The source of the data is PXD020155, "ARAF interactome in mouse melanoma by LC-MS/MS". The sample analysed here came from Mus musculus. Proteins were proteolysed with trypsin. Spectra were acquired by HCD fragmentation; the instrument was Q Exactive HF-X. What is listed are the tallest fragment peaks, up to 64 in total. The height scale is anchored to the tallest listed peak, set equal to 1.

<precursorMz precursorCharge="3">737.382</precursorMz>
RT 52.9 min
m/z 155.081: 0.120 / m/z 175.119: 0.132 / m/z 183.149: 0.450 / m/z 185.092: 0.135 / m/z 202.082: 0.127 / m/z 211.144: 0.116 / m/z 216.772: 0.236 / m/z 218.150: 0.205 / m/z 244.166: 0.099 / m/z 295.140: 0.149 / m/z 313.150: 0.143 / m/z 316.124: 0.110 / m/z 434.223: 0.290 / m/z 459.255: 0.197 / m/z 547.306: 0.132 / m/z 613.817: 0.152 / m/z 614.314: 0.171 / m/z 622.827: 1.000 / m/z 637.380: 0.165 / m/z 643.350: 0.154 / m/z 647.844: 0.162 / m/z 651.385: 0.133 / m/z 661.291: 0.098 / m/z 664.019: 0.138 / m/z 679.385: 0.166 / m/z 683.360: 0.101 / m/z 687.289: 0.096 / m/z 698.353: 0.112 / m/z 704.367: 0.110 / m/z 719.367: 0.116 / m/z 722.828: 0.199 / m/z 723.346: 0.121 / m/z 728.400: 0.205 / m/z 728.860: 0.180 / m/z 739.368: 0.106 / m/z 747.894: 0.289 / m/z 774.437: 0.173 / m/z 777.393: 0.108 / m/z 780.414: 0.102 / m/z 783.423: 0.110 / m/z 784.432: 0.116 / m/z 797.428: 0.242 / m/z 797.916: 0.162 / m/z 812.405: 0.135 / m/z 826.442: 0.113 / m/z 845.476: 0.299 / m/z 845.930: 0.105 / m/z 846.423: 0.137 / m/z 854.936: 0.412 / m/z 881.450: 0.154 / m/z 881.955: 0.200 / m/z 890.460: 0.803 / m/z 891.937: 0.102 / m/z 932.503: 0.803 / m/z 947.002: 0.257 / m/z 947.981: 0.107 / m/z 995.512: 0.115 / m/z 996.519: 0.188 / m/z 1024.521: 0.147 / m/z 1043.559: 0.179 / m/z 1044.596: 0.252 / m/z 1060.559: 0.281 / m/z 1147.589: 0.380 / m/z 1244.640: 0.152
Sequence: YGPIADVSIVYDQQSRRSR (confident, 99%)
PTMs: none
Chemical formula: C95H152N30O31
Monoisotopic mass: 2209.1240 Da
Intensity explained: 25%
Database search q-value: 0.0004
Neutral mass: 2209.124 Da
Matched peaks:
175.12,y1
459.26,y7++
664.02,y17+++
698.35,b7-H2O
747.89,y12++
797.43,y13++
845.93,y14-H2O++
846.42,y14-NH3++
854.94,y14++
881.45,y15-H2O++
881.96,y15-NH3++
890.46,y15++
947.00,y16++